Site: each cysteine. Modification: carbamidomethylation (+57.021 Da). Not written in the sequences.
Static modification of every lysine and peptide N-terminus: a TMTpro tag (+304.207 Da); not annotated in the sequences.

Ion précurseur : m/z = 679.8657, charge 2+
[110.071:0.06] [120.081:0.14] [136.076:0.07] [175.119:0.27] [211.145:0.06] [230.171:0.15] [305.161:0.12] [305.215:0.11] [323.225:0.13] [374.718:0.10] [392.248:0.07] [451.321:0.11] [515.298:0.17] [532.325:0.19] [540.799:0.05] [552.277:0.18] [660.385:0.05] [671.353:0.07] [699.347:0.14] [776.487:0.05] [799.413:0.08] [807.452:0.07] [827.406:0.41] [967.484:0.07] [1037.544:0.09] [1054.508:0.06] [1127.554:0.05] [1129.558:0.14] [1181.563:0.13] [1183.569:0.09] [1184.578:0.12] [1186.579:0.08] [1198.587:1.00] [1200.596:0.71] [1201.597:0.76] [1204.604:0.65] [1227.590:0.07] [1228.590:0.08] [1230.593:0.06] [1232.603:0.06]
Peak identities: 175.119 y1 +R, 532.325 y4 +PLF, 660.385 y5 +Q, 807.452 y6 +F, 967.484 y7 +C, 392.248 b1 +S, 552.277 b2 +C, 699.347 b3 +F, 827.406 b4 +Q, 1037.544 b6 +PL, 305.161 y2-17, 515.298 y4-17, 799.413 a4, 671.353 precursor-17^2, 120.081 imm F, 305.215 intact tag
Sequences that fit:
* SCFQPLFR 99%
Elemental formula: C56[13C]7H96N14[15N]2O15S; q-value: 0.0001; Stretches of unproven order: P5-L6

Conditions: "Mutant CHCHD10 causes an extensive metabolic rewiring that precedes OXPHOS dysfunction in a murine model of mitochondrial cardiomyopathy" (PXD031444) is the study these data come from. Material from Mus musculus was analysed. Sample details: material: heart. The protease here was trypsin. Run on Orbitrap Fusion Lumos, fragmented with HCD.